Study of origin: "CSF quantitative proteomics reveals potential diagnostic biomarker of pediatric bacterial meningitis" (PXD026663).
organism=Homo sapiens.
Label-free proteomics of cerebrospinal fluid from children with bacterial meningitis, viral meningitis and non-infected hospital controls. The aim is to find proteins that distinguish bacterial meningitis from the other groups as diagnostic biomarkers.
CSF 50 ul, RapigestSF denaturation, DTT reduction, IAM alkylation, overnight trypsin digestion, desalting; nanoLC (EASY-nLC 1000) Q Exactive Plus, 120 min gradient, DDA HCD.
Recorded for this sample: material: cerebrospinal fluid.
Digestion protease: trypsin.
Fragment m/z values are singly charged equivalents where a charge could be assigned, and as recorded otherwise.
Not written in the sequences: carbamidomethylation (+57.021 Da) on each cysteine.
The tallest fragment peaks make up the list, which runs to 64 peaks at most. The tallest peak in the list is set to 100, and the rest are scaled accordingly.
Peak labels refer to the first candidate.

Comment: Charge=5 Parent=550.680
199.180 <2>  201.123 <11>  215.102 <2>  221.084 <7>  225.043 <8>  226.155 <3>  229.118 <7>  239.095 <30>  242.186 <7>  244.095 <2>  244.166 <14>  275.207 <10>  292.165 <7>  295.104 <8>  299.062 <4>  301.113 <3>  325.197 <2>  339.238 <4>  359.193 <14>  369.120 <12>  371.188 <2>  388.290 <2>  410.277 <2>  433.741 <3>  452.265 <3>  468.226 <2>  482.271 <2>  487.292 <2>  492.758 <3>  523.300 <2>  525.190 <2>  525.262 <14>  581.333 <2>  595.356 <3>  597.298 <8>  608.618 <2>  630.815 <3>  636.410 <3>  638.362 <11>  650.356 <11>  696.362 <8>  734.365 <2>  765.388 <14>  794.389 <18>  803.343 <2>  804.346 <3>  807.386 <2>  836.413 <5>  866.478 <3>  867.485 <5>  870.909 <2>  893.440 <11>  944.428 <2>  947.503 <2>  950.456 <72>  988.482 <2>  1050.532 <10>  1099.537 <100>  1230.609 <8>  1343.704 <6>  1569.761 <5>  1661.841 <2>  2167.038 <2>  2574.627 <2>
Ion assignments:
m/z 359.193: y3 +PDK
m/z 487.292: y4 +K
m/z 650.356: y5 +Y
m/z 836.413: y7 +GE
m/z 893.440: y8 +G
m/z 950.456: y9 +G
m/z 525.262: y10++ +V
m/z 226.155: b2 +KP
m/z 339.238: b3 +I
m/z 410.277: b4 +A
m/z 581.333: b7 +GGG
m/z 638.362: b8 +G
m/z 1230.609: b13
m/z 1343.704: b14 +L
m/z 794.389: b16++ +ED
m/z 1050.532: b22++
m/z 630.815: y12-NH3++
m/z 1569.761: b16-H2O
m/z 244.095: int. GGE
m/z 301.113: int. GGGE
Best match: KPIAGGGGFSDKDLEDIVGGGEYKPDK (very high)
Mods: none
Elemental formula: C121H189N31O42
Monoisotopic mass: 2748.3606 Da
Backbone bonds with an ion: 15 of 26
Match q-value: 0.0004
From protein: CD99 antigen-like protein 2 (CD99L2, Q8TCZ2)